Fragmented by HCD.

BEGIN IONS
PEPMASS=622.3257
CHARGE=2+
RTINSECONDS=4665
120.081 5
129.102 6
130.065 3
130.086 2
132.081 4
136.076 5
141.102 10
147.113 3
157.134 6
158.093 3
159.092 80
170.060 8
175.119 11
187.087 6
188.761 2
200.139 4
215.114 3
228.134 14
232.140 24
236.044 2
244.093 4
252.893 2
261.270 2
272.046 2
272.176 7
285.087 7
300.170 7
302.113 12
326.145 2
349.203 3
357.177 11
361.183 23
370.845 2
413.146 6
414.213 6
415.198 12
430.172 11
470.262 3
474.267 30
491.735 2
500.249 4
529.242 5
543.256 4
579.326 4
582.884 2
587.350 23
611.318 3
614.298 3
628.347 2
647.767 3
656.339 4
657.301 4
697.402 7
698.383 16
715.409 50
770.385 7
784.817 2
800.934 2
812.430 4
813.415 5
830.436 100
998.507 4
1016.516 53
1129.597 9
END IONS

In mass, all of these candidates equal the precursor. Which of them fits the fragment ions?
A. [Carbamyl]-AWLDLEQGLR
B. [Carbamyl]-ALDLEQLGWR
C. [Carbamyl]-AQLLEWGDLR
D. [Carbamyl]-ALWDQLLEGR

D, namely [Carbamyl]-ALWDQLLEGR.

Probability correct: 99%
Peak assignments: y1 at 175.119, y2 at 232.140, y3 at 361.183, y4 at 474.267, y5 at 587.350, y6 at 715.409, y7 at 830.436, y8 at 1016.516, y9 at 1129.597, b2 at 228.134, b3 at 414.213, b4 at 529.242, b5 at 657.301, b6 at 770.385, y1-NH3 at 158.093, y2-NH3 at 215.114, y6-H2O at 697.402, y6-NH3 at 698.383, y6-H2O(2+) at 349.203, y7-H2O at 812.430, y7-NH3 at 813.415, y8-H2O at 998.507, y8-NH3(2+) at 500.249, a2 at 200.139, int. DQ at 244.093, int. LW-CO at 272.176, int. LW at 300.170, int. WD at 302.113, int. DQL at 357.177, int. LWD at 415.198, int. WDQ at 430.172, int. DQLL at 470.262, int. LWDQ at 543.256, imm W at 159.092